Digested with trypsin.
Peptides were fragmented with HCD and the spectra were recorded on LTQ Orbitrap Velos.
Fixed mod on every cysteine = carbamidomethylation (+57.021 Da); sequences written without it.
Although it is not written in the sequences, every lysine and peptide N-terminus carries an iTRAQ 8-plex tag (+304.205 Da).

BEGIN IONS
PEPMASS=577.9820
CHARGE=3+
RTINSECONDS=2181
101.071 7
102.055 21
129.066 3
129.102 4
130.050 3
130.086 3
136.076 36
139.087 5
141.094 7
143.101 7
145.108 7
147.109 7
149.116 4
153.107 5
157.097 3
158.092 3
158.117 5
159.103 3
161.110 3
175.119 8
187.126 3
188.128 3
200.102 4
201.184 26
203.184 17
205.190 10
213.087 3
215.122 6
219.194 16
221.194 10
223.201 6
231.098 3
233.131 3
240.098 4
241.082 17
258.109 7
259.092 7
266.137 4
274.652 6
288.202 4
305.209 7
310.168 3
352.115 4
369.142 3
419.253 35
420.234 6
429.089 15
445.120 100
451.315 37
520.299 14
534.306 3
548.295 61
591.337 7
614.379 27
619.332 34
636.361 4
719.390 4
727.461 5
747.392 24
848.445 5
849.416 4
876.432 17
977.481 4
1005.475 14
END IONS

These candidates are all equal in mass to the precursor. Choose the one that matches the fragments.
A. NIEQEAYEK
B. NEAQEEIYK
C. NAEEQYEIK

Pick B, NEAQEEIYK. A count of matched b and y ions gives 2 for A, 9 for B and 4 for C.

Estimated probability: 0.99
Fragment annotation: immonium Q 101.071 | immonium E 102.055 | immonium Y 136.076 | int(AQ) 200.102 | int(EE-CO) 231.098 | int(QE-H2O) 240.098 | int(EE-H2O) 241.082 | int(QE) 258.109 | int(EE) 259.092 | whole tag 305.209 | b1 419.253 | y1 451.315 | a2 520.299 | b2 548.295 | a3 591.337 | y2 614.379 | b3 619.332 | a4 719.390 | y3 727.461 | b4 747.392 | a5 848.445 | b5 876.432 | a6 977.481 | b6 1005.475